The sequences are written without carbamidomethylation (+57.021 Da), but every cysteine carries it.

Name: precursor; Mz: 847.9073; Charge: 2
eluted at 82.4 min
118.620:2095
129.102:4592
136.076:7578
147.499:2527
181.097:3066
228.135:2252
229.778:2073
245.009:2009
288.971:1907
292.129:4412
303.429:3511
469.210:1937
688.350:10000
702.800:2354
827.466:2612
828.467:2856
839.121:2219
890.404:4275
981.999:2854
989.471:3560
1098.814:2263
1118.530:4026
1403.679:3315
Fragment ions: 688.350: y6; 890.404: y8 +SD; 989.471: y9 +V; 1118.530: y10 +E; 1403.679: y13 +TAL; 292.129: b2 +YQ; 129.102: y1-H2O; 136.076: imm Y
Shortlist:
- YQTALEVSDPEDLSK (confidence 0.90)
PTMs: none | Molecular formula: C73H115N17O29 | Calculated mass: 1693.8047 Da | Precursor error: -2.7 ppm | Share of listed intensity explained: 53% | Bond coverage: 5 of 14 | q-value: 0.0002 | Source protein: DNA replication and repair protein RecF (recF, A0ABM5M361) | Taxon: Bacillus atrophaeus | Measured neutral mass: 1693.800 Da | Residues the ladder does not order: Y1-Q2, T3-L5, S8-D9, P10-K15

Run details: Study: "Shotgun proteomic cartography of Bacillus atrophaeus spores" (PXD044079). Origin (species): Bacillus atrophaeus ATCC 9372. The peptides come from proteins digested with trypsin. The peptides were measured on Q Exactive HF.